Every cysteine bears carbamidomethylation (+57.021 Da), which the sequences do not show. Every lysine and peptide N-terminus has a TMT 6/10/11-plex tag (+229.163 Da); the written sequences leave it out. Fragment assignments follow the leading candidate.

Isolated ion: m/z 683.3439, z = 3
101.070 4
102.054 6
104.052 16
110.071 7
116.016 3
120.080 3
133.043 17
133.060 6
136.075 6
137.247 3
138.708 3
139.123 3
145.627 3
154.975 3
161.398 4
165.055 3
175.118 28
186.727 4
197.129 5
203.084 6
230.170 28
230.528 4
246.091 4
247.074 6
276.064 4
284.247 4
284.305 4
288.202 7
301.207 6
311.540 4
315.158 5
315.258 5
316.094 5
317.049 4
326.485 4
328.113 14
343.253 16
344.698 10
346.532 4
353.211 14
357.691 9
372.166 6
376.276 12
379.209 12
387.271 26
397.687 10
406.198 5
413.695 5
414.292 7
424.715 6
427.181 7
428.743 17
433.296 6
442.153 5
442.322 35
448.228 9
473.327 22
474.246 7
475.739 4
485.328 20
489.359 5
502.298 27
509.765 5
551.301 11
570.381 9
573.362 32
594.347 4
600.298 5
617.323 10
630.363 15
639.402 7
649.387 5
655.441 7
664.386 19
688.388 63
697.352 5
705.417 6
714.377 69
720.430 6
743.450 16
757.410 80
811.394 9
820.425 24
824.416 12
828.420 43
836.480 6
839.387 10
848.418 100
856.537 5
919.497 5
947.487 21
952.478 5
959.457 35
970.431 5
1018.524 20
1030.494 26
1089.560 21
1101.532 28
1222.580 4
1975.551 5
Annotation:
y1 +R	175.118
y2 +L	288.202
y3 +V	387.271
y4 +D	502.298
y5 +D	617.323
y6 +P	714.377
y6^2	357.691
y7 +N	828.420
y8 +M	959.457
y9 +A	1030.494
y10 +A	1101.532
b1 +L	343.253
b2 +V	442.322
b3 +M	573.362
b4 +D	688.388
b5 +C	848.418
b6 +V	947.487
b7 +A	1018.524
b8 +A	1089.560
y5-NH3	600.298
y6-NH3	697.352
y7-NH3	811.394
y7-NH3^2	406.198
a1	315.258
a5	820.425
a6	919.497
int. AM	203.084
int. MN	246.091
int. MD	247.074
int. DC	276.064
int. PDD	328.113
int. PDDV	427.181
int. NPDD	442.153
immonium M	104.052
immonium C(cam)	133.043
whole tag	230.170
Plausible peptides: {"LVMDCVAAMNPDDVLR": "99%"}
Modifications: only the fixed ones; Precursor error: -0.2 ppm; Intensity explained: 60%; Bonds covered: 15 of 15; Source protein: 3'(2'),5'-bisphosphate nucleotidase 1 (BPNT1, M3XEI7); Protein's organism: Felis catus; Order not fixed by the main ion series: none

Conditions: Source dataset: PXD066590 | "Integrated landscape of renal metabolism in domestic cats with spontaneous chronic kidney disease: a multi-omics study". Organism(s): Felis catus. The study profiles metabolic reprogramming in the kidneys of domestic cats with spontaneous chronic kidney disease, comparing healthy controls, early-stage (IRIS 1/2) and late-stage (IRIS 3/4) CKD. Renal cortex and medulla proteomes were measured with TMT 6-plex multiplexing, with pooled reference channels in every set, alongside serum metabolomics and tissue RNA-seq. Sample conditions: material: kidney cortex. Cleavage enzyme: trypsin. Instrument of acquisition: Orbitrap Fusion Lumos.